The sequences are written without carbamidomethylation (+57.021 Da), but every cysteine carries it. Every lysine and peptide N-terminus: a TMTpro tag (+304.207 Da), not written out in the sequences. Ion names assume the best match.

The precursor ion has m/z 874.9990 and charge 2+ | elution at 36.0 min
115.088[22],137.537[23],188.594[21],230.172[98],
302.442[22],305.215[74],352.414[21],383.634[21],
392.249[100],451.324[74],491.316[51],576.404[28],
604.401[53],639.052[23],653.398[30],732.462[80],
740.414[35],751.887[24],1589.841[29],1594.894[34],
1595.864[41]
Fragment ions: {"y1+ +K": 451.32, "y3+ +AM": 653.40, "b1+ +S": 392.25, "b2+ +V": 491.32, "b3+ +L": 604.40, "b4+ +Q": 732.46, "a3+": 576.40, "intact tag": 305.22}
Potential peptides:
1) SVLQYNSAMK | confident
PTMs: only the fixed ones | Precursor mass error: +2.7 ppm | Intensity explained: 54% | Protein match: Phosphatidylinositol 4-kinase alpha (Pi4ka, E9Q3L2) | Organism: Mus musculus | Residues the ladder does not order: Y5-S7, A8-M9

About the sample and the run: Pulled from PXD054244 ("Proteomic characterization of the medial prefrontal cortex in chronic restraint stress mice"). The sample was prepared from Mus musculus. Sample conditions: material: medial prefrontal cortex. The proteins were cleaved with trypsin. Source instrument: Orbitrap Fusion Lumos.